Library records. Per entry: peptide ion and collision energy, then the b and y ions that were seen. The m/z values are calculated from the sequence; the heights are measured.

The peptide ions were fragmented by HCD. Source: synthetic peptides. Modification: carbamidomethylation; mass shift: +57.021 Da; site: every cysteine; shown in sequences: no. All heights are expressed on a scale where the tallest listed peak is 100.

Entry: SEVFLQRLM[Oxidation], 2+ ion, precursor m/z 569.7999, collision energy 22
166.053 (15) = y1+
217.082 (66) = b2+
279.137 (14) = y2+
316.150 (58) = b3+
338.694 (2) = y5++
412.228 (9) = y6++
430.735 (3) = b7++
435.238 (30) = y3+
461.763 (45) = y7++
463.219 (23) = b4+
526.284 (2) = y8++
563.297 (64) = y4+
576.303 (16) = b5+
676.381 (62) = y5+
704.361 (6) = b6+
823.449 (100) = y6+
860.462 (15) = b7+
922.518 (38) = y7+
973.547 (19) = b8+

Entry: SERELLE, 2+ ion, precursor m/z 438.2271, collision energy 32
148.060 (61) = y1+
217.082 (3) = b2+
251.616 (3) = b4++
261.145 (12) = y2+
308.158 (3) = b5++
373.183 (7) = b3+
502.226 (38) = b4+
615.310 (100) = b5+
659.372 (9) = y5+
728.394 (39) = b6+
788.415 (1) = y6+

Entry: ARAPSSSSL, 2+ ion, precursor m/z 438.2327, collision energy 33
132.102 (100) = y1+
219.134 (82) = y2+
228.146 (18) = b2+
242.137 (6) = b5++
299.183 (20) = b3+
306.166 (5) = y3+
483.267 (42) = b5+
570.299 (65) = b6+
657.331 (79) = b7+
744.363 (76) = b8+

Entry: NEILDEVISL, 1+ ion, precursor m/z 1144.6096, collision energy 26
244.093 (13) = b2+
332.218 (2) = y3+
357.177 (40) = b3+
470.261 (19) = b4+
585.288 (19) = b5+
714.330 (57) = b6+
788.440 (2) = y7+
813.399 (100) = b7+
901.524 (1) = y8+
926.483 (31) = b8+
1013.515 (12) = b9+

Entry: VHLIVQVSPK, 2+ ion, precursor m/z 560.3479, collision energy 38
147.113 (11) = y1+
237.135 (100) = b2+
244.166 (46) = y2+
331.198 (34) = y3+
345.719 (1) = b6++
350.219 (45) = b3+
430.266 (8) = y4+
463.303 (12) = b4+
510.814 (18) = y9++
558.325 (8) = y5+
562.371 (6) = b5+
657.393 (17) = y6+
690.430 (7) = b6+
770.477 (26) = y7+
789.498 (1) = b7+
883.561 (32) = y8+

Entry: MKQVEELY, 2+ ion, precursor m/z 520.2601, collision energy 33
182.081 (100) = y1+
260.143 (11) = b2+
295.165 (28) = y2+
373.181 (3) = b6++
388.201 (16) = b3+
424.208 (1) = y3+
487.270 (11) = b4+
616.312 (11) = b5+
745.355 (35) = b6+
858.439 (17) = b7+
908.472 (5) = y7+

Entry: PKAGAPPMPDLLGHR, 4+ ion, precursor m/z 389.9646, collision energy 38
156.593 (3) = y2++
175.119 (68) = y1+
226.155 (14) = b2+
241.645 (3) = y4++
261.655 (32) = b6++
297.192 (7) = b3+
310.182 (13) = b7++
312.178 (14) = y2+
354.214 (9) = b4+
369.199 (100) = y3+
404.227 (21) = y7++
425.251 (37) = b5+
482.283 (69) = y4+
522.303 (41) = b6+
595.367 (91) = y5+
710.394 (72) = y6+
750.397 (5) = b8+
807.447 (77) = y7+
938.488 (6) = y8+
1035.540 (2) = y9+

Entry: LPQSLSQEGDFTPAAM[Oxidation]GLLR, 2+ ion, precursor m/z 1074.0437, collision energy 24
175.119 (19) = y1+
211.144 (6) = b2+
288.203 (10) = y2+
339.203 (11) = b3+
401.287 (2) = y3+
426.235 (24) = b4+
458.309 (12) = y4+
539.319 (31) = b5+
605.344 (11) = y5+
626.351 (14) = b6+
676.381 (10) = y6+
747.418 (3) = y7+
754.409 (16) = b7+
844.471 (100) = y8+
883.452 (33) = b8+
904.946 (3) = y17++
940.473 (8) = b9+
945.519 (39) = y9+
968.975 (13) = y18++
1017.502 (42) = y19++
1055.500 (21) = b10+
1092.587 (28) = y10+
1202.569 (17) = b11+
1207.614 (10) = y11+
1264.635 (43) = y12+
1303.616 (35) = b12+
1393.678 (23) = y13+
1471.706 (5) = b14+
1521.737 (13) = y14+
1542.743 (4) = b15+
1608.769 (39) = y15+
1689.779 (2) = b16+
1721.853 (6) = y16+
1808.885 (11) = y17+
1859.884 (2) = b18+
1936.943 (2) = y18+
1972.969 (3) = b19+

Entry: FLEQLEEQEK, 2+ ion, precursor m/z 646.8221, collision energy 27
147.113 (12) = y1+
261.160 (56) = b2+
276.155 (5) = y2+
390.202 (21) = b3+
404.214 (11) = y3+
452.225 (4) = y7++
516.746 (4) = y8++
518.261 (9) = b4+
533.257 (24) = y4+
573.288 (9) = y9++
631.345 (4) = b5+
662.299 (38) = y5+
775.383 (42) = y6+
903.442 (40) = y7+
1032.484 (100) = y8+
1145.568 (15) = y9+
1146.531 (8) = b9+

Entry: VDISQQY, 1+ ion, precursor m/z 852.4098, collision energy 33
182.081 (75) = y1+
215.103 (90) = b2+
310.140 (93) = y2+
328.187 (100) = b3+
415.219 (66) = b4+
438.198 (13) = y3+
543.277 (39) = b5+
671.336 (27) = b6+

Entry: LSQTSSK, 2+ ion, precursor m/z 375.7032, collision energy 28
147.113 (4) = y1+
201.123 (15) = b2+
234.145 (5) = y2+
275.645 (1) = y5++
319.161 (2) = y6++
321.177 (10) = y3+
422.225 (21) = y4+
550.283 (30) = y5+
637.315 (100) = y6+